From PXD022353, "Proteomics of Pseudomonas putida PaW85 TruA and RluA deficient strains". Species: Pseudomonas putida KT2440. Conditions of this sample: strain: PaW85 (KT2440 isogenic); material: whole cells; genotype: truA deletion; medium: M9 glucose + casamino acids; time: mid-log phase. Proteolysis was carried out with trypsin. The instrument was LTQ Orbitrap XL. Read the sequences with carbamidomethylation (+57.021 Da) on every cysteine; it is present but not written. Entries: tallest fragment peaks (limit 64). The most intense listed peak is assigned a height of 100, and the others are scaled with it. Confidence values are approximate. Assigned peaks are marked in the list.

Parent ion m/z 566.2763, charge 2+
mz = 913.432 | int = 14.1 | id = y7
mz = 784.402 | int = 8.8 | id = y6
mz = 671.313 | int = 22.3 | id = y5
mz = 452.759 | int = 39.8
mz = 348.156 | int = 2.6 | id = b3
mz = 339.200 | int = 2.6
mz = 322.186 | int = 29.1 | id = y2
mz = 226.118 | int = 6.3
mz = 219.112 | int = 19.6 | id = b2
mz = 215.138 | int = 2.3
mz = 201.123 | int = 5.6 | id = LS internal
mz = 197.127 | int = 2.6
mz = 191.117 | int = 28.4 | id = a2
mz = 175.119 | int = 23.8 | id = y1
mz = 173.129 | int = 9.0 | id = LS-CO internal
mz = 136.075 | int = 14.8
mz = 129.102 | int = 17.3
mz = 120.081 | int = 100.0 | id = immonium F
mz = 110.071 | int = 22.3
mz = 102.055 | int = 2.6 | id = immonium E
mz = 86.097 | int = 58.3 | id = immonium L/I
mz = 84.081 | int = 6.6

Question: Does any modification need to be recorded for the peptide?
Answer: No, none to report.

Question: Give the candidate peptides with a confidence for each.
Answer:
1. FAELSFDFR [0.99]

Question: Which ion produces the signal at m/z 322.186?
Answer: m/z 322.186: y2, the last 2 residues (FR), charge 1+.